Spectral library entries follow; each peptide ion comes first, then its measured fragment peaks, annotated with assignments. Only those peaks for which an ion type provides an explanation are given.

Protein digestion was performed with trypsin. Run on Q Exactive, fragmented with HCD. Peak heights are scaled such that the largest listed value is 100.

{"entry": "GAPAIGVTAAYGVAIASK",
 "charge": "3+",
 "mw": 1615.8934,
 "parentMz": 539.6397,
 "mass": [129.066,129.102,130.086,136.076,141.102,147.113,157.097,157.133,169.097,173.092,185.128,201.123,221.092,226.118,228.134,234.145,240.134,242.150,282.181,297.156,305.181,320.160,329.181,339.202,341.219,353.218,391.197,400.255,410.239,418.265,438.270,489.303,588.371,645.392,808.456,879.491,950.530],
 "rel": [10,26,8,100,8,16,6,14,21,6,12,8,6,9,18,19,5,5,10,9,29,6,4,13,6,5,6,7,5,17,9,28,12,54,22,10,4],
 "ion": ["b2","y1-H2O","y1-NH3","immonium Y","int AP-CO","y1","int GV","int AI-CO","int AP","int TA","int AI","y4-NH3++","int YG","b3","int GVA","y2","int APA","int AIG","int PAI","b4","y3","int YGV","int GVTA","int PAIG","int AIGV","int APAI","int AYGV","y4-H2O","b5","y4","int PAIGV","y5","y6","y7","y8","y9","y10"]}
Estimated probability: 99%

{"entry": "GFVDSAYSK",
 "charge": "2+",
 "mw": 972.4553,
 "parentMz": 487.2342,
 "mass": [72.081,84.081,120.081,129.102,130.086,136.076,147.113,159.076,177.102,187.107,205.097,215.102,216.134,234.144,251.102,256.092,274.103,397.207,555.277,670.303,769.371],
 "rel": [100,21,55,31,11,19,24,6,86,3,28,8,5,17,3,7,6,7,11,21,17],
 "ion": ["immonium V","immonium K-NH3","immonium F","y1-H2O","y1-NH3","immonium Y","y1","int SA","a2","int VD-CO","b2","int VD","y2-H2O","y2","int YS","int DSA-H2O","int DSA","y3","y5","y6","y7"]}
Estimated probability: 99%